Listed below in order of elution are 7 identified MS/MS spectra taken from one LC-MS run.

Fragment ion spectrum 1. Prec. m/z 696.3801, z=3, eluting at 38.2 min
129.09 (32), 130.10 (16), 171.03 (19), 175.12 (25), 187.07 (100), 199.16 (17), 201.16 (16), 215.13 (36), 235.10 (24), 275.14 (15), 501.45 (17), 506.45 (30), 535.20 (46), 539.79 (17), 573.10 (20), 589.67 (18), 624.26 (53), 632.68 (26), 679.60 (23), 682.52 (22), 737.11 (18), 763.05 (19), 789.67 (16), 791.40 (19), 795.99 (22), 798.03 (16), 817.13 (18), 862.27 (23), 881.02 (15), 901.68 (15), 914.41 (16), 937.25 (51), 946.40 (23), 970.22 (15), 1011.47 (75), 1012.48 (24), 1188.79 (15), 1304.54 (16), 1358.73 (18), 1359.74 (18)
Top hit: TLASENIPHLPPGGELASKR 0.90
Peak labels: {"y1": 175.12, "y9": 914.41, "y10": 1011.47, "y10 2+": 506.45, "y13": 1358.73, "y17 2+": 901.68, "y18 2+": 937.25, "b2": 215.13, "b9-NH3": 946.40, "a2": 187.07, "y10 isotope": 1012.48, "y13 isotope": 1359.74}

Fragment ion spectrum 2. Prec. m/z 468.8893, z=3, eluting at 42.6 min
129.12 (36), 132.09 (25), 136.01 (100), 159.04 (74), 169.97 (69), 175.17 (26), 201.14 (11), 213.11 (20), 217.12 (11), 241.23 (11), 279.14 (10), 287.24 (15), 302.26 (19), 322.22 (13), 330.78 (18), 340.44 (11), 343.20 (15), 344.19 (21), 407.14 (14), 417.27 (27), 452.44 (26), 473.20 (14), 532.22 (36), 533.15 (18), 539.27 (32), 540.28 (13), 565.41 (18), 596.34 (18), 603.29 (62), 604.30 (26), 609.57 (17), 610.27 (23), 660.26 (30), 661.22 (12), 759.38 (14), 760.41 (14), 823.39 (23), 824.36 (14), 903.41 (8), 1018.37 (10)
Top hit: WAEDGWKDLER 0.99
Peak labels: {"y1": 175.17, "y3": 417.27, "y4": 532.22, "y5": 660.26, "y5 2+": 330.78, "y7": 903.41, "y7 2+": 452.44, "y8": 1018.37, "y8 3+": 340.44, "y10 2+": 610.27, "y10 3+": 407.14, "y9-H2O 2+": 565.41, "W immonium": 159.04, "y5 isotope": 661.22}

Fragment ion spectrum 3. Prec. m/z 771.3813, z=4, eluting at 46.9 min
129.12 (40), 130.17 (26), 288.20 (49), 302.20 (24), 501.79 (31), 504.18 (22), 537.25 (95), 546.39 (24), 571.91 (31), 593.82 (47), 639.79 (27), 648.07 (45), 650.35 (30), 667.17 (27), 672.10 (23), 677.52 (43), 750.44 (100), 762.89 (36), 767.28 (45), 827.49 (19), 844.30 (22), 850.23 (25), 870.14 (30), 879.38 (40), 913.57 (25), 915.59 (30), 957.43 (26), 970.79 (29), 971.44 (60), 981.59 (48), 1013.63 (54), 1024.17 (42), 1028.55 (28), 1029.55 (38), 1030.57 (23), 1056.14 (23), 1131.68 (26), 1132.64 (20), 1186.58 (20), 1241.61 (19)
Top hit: HGATHVFASKDSEITDEDINAILERGEK 0.90
Peak labels: {"y7": 844.30, "y8": 915.59, "y9": 1029.55, "y10 2+": 571.91, "y18 2+": 1024.17, "y20 2+": 1131.68, "b5": 504.18, "b6 2+": 302.20, "b7": 750.44, "b17 2+": 913.57, "b18 2+": 970.79, "b18 3+": 648.07, "y1-H2O": 129.12, "y7-NH3 or y22 3+": 827.49, "precursor-H2O 4+": 767.28, "y9 isotope": 1030.57}

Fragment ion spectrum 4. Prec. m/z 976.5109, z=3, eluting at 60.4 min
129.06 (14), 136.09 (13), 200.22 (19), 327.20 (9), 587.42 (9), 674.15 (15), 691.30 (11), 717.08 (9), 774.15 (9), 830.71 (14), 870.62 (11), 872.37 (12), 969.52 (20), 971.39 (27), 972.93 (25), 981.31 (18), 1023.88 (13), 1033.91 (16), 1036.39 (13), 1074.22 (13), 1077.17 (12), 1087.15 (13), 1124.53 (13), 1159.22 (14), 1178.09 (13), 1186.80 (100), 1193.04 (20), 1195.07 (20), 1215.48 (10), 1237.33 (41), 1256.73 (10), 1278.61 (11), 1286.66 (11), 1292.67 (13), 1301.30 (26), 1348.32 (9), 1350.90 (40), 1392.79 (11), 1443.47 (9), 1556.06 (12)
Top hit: QVVQTPNTVLSTPFRTPSQSSEGITPR 0.90
Peak labels: {"y15 2+": 830.71, "y18 2+": 981.31, "y22 2+": 1186.80, "y23 2+": 1237.33, "y24 2+": 1301.30, "y25 2+": 1350.90, "b3": 327.20, "b22 2+": 1193.04, "b24 2+": 1278.61, "a2": 200.22}

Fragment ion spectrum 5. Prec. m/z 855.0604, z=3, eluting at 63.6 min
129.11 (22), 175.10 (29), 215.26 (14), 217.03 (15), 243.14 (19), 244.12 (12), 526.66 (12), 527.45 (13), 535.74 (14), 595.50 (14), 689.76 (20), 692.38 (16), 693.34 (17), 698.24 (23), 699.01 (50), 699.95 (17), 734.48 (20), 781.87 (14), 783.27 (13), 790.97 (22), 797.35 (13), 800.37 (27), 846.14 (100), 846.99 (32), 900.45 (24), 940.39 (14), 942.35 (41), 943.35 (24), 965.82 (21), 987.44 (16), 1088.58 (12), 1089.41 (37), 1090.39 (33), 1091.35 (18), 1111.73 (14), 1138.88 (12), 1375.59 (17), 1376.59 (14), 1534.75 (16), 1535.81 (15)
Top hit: ELREGSLDSTATDVFSYTEEGEK 0.90
Peak labels: {"y6": 692.38, "y8": 942.35, "y9": 1089.41, "b2": 243.14, "b8": 900.45, "b9": 987.44, "b10": 1088.58, "b13": 1375.59, "y1-H2O": 129.11, "b16-H2O 2+": 846.14, "y8 isotope": 943.35, "b13 isotope": 1376.59}

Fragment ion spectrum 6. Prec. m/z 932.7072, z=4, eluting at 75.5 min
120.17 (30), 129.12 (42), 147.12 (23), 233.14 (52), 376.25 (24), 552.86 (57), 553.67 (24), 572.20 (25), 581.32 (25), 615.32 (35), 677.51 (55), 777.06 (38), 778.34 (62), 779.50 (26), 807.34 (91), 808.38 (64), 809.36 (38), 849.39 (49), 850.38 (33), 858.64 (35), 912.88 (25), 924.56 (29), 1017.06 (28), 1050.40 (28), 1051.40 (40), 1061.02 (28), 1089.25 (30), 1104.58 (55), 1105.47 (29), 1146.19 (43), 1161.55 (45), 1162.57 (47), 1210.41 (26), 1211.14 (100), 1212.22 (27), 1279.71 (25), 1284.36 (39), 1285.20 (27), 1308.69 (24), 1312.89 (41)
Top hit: KAPSRLNSEEQLAQYMSDAGNEFGPGTAYGNALIK 0.90
Peak labels: {"y1": 147.12, "y6": 615.32, "y7": 778.34, "y8": 849.39, "y11": 1104.58, "y11 2+": 552.86, "y12": 1161.55, "y12 2+": 581.32, "b12 2+": 677.51, "b14 2+": 777.06, "b15 2+": 858.64, "b20 2+": 1089.25, "b21 2+": 1146.19, "b22 2+": 1210.41, "b22 3+": 807.34, "b23 2+": 1284.36, "b24 2+": 1312.89, "y1-H2O": 129.12, "y13 or y25 2+": 1308.69, "F immonium": 120.17, "y7 isotope": 779.50, "y8 isotope": 850.38, "y11 isotope": 1105.47}

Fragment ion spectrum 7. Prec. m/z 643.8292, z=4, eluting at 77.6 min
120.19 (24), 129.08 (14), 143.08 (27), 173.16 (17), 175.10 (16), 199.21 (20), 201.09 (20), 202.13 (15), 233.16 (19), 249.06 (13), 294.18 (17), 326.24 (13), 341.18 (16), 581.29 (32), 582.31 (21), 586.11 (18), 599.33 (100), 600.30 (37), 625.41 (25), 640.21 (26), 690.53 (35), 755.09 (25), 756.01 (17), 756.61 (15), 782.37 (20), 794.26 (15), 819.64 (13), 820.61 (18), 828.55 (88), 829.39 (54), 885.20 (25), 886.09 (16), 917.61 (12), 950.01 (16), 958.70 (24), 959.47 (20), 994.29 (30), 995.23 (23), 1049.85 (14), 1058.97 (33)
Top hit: AANSLEAFIFETQDKLDQKEFK 0.99
Peak labels: {"y2": 294.18, "y6": 794.26, "y11 2+": 690.53, "y12 2+": 755.09, "y13 2+": 828.55, "y14 2+": 885.20, "y15 2+": 958.70, "y16 2+": 994.29, "y17 2+": 1058.97, "b2": 143.08, "b6": 586.11, "b9": 917.61, "y13-H2O 2+": 819.64, "b4-H2O": 326.24, "y1-H2O or b3 2+": 129.08, "b7-NH3 or y10 2+": 640.21, "F immonium": 120.19}

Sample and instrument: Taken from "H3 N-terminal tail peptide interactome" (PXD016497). Origin (species): Xenopus laevis. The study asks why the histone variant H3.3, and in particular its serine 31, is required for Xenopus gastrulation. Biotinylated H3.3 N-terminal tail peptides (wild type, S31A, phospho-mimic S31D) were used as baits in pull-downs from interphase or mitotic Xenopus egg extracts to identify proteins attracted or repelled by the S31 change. Recorded for this sample: material: egg extract; extract: biotinylated H3.3 N-terminal tail peptide pull-down, streptavidin beads. Digestion of the proteins employed trypsin. MS/MS on Orbitrap Fusion, fragmentation by HCD. Fragment masses are of low resolution, good to about 0.5 m/z.